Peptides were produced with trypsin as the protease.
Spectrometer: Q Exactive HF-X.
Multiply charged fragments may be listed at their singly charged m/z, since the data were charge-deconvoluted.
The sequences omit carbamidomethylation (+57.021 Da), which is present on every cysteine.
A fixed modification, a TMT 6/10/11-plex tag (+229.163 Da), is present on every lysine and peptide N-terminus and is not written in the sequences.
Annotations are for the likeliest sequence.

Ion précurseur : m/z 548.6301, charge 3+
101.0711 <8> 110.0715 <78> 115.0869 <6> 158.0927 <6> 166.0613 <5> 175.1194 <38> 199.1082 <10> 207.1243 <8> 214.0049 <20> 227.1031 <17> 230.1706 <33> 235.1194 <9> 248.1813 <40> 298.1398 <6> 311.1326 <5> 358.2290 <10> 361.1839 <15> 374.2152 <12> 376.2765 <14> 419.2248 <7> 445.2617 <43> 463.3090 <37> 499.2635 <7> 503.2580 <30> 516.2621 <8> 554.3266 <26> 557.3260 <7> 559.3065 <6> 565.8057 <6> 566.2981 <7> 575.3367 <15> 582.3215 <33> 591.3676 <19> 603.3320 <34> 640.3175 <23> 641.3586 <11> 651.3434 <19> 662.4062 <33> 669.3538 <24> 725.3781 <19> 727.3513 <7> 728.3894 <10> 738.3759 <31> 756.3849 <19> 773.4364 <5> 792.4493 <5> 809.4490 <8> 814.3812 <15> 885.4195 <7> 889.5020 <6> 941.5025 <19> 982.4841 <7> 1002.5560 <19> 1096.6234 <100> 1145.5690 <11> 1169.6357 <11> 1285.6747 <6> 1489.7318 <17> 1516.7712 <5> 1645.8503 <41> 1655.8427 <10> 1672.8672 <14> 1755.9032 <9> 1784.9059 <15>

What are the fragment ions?
imm(Q) at 101.0711, imm(H) at 110.0715, cleaved tag at 230.1706, int PEA at 298.1398, y1 at 376.2765, b2 at 445.2617, y2 at 463.3090, a3 at 554.3266, b3 at 582.3215, y3 at 591.3676, a4 at 641.3586, b4-H2O at 651.3434, y4 at 662.4062, b4 at 669.3538, a5 at 728.3894, b5-H2O at 738.3759, b5 at 756.3849, y5-H2O at 773.4364, b7 at 982.4841

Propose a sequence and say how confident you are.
{"TNHSSPEAQSK": "near certain, 99%"}